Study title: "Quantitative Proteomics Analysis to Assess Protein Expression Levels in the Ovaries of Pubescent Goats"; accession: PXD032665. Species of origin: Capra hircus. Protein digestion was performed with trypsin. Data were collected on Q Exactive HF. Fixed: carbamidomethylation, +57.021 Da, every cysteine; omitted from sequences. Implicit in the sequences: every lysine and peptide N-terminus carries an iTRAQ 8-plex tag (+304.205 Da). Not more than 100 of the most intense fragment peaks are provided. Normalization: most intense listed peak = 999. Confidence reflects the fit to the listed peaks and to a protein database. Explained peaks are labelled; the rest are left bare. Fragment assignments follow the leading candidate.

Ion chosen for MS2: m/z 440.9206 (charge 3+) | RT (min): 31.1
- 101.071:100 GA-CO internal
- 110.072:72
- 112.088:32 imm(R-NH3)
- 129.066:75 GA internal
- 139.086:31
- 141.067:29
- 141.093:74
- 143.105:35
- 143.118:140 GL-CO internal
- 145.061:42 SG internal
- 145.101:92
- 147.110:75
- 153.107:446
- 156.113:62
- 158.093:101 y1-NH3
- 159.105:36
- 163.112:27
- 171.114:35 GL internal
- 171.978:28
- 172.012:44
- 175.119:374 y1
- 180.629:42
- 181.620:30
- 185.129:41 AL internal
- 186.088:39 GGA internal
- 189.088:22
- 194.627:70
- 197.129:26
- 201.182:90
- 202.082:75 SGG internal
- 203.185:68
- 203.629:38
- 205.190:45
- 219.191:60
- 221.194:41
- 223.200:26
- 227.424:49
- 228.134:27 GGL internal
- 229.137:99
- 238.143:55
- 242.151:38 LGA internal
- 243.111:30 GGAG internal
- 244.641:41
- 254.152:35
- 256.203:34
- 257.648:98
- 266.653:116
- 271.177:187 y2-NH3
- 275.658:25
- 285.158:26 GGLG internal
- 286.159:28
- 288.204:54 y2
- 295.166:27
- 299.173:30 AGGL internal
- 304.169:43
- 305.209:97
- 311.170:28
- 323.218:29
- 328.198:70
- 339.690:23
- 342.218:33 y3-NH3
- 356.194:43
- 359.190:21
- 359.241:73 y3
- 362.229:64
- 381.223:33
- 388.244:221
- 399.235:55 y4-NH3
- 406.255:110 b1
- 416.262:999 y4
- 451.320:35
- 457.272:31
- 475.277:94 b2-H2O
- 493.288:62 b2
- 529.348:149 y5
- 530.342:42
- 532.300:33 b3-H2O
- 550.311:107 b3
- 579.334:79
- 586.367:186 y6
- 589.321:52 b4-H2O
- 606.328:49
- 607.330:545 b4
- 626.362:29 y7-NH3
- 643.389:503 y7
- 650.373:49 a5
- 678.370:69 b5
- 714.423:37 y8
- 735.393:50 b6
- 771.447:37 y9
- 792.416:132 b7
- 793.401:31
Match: TSGGAGGLGALR
Reliability: confident, 99%
Chemical formula: C48[13C]7H97N18[15N]O18
Share of listed intensity explained: 61%
Cleavages seen: 11 of 11
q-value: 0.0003
Observed mass: 1319.740 Da
Stretches of unproven order: none